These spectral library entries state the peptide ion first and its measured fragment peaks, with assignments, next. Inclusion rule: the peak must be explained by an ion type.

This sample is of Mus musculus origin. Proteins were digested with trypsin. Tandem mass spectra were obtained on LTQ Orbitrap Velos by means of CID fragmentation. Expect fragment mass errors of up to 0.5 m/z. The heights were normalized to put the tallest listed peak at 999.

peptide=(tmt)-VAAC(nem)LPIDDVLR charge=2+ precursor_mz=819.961
329.20  275 (b1)
387.30  460 (y3)
400.29  385 (b2)
471.35  207 (b3)
502.32  705 (y4)
699.31  584 (b4)
827.44  353 (y7)
940.55  325 (y8)
1137.54  999 (b8)
1168.58  375 (y9)
1239.64  331 (y10)
1310.63  901 (y11)
1311.60  306 (y11 13C)
1351.68  178 (b10)
1464.78  182 (b11)
Reliability: high, 99%

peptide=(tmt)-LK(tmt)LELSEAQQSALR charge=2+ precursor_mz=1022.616
700.50  510 (b2)
702.52  201 (y6)
773.40  597 (y7)
800.08  258 (b10(2+))
813.59  221 (b3)
851.41  244 (y13(2+))
902.54  207 (y8)
935.59  430 (b13(2+))
942.62  999 (b4)
989.67  535 (y9)
1013.68  649 (p-18(2+))
1055.73  399 (b5)
1102.54  695 (y10)
1103.57  269 (y10 13C)
1231.57  460 (y11)
1271.78  460 (b7)
1272.76  170 (b7 13C)
1344.57  650 (y12)
1345.61  158 (y12 13C)
1470.96  193 (b9)
1701.80  338 (y13)
1869.99  365 (b13)
Reliability: high, 99%